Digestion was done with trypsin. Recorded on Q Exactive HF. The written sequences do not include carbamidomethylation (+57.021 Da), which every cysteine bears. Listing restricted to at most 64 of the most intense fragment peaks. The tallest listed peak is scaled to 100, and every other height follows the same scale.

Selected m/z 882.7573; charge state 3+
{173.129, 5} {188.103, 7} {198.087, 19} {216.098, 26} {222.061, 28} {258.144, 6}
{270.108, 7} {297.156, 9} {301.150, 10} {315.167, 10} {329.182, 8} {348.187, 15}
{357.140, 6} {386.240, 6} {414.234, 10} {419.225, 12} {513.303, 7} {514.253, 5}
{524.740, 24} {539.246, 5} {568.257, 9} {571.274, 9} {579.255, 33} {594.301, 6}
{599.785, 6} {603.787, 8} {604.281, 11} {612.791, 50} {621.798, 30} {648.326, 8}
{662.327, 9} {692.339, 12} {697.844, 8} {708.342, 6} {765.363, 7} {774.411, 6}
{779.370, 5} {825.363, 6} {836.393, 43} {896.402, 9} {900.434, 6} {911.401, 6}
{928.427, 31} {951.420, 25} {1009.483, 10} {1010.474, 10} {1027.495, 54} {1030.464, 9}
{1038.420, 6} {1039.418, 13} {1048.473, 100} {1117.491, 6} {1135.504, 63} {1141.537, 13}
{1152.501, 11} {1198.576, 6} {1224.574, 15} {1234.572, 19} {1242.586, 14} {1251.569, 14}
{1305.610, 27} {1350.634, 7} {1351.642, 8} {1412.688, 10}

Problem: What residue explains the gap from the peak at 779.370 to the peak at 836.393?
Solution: Peak-to-peak difference 57.023; matches glycine (G), residue mass 57.021.

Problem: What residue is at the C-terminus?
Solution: K (lysine).

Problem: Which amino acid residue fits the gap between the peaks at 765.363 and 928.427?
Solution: Here the gap is 163.064, a match for tyrosine (Y) with its residue mass of 163.063.

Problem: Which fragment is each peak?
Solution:
- a_2, 188.10
- b_2-H2O, 198.09
- b_2, 216.10
- int. AVS, 258.14
- int. PDG, 270.11
- int. VNT-H2O, 297.16
- int. VNT, 315.17
- b_3, 329.18
- y_4, 348.19
- int. SPDG, 357.14
- int. VNTV, 414.23
- y_5, 419.23
- b_10 2+, 514.25
- y_11 2+, 524.74
- y_12 2+, 568.26
- b_11 2+, 571.27
- y_6, 579.26
- b_6, 594.30
- b_12-H2O 2+, 612.79
- b_12 2+, 621.80
- b_13-H2O 2+, 662.33
- y_7, 692.34
- b_14-H2O 2+, 697.84
- b_7, 708.34
- b_8, 765.36
- y_8, 779.37
- y_9, 836.39
- a_9, 900.43
- b_9-NH3, 911.40
- b_9, 928.43
- y_10, 951.42
- b_10-H2O, 1009.48
- b_10-NH3, 1010.47
- b_10, 1027.50
- y_11-H2O, 1030.46
- y_11, 1048.47
- y_12-H2O, 1117.49
- y_12, 1135.50
- b_11, 1141.54
- b_12-H2O, 1224.57
- y_13, 1234.57
- b_12, 1242.59
- y_14, 1305.61
- b_14, 1412.69

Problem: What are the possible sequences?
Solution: NTLAGHNGYVNTVAVSPDGSLCASGGK (confident)

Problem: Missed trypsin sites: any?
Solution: Zero missed sites.